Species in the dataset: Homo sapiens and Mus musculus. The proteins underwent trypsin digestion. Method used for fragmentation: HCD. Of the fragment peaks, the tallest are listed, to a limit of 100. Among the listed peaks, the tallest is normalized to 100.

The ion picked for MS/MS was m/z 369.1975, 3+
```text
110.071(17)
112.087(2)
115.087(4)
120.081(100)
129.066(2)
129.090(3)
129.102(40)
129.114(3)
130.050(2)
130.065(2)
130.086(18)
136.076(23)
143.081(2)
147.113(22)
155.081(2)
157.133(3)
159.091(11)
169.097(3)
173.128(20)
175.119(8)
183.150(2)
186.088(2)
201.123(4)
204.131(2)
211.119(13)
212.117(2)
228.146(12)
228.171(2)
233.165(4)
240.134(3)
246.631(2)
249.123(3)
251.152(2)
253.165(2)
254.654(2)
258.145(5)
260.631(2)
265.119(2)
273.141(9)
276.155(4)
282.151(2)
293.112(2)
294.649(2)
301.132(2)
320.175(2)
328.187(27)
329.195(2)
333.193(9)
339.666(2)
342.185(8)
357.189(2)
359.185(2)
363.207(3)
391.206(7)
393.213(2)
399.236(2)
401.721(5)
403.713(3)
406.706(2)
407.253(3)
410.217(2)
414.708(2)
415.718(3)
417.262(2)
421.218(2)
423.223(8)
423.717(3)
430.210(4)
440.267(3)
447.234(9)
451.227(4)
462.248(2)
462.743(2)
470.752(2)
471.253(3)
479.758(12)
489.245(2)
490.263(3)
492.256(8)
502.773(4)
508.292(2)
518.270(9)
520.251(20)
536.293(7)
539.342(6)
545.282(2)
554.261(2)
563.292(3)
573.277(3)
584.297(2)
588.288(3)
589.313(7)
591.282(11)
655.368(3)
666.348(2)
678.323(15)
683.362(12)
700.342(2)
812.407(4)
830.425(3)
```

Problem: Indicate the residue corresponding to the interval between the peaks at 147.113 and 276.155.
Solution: A gap of 129.042 fits glutamate (E), residue mass 129.043.

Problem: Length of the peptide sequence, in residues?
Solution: Residue count: 8.

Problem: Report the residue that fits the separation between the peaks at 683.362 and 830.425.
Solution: gap=147.063; residue=phenylalanine (F); residue mass=147.068

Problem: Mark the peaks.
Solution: 110.07 H immonium, 112.09 R-17 immonium, 120.08 F immonium, 129.10 y1-18, 129.11 R immonium, 130.07 y2-17^2, 130.09 y1-17, 147.11 y1, 212.12 y3^2, 233.17 a2, 258.15 y2-18, 276.16 y2, 320.18 y7^3, 342.19 b5^2, 399.24 internal LRE, 414.71 y6-17^2, 415.72 b6^2, 417.26 b3, 423.22 y3, 470.75 y7-18^2, 479.76 y7^2, 536.29 internal LREH, 655.37 a5, 683.36 b5, 830.43 b6

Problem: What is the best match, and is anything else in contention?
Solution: FLREHFEK
Probability: 98%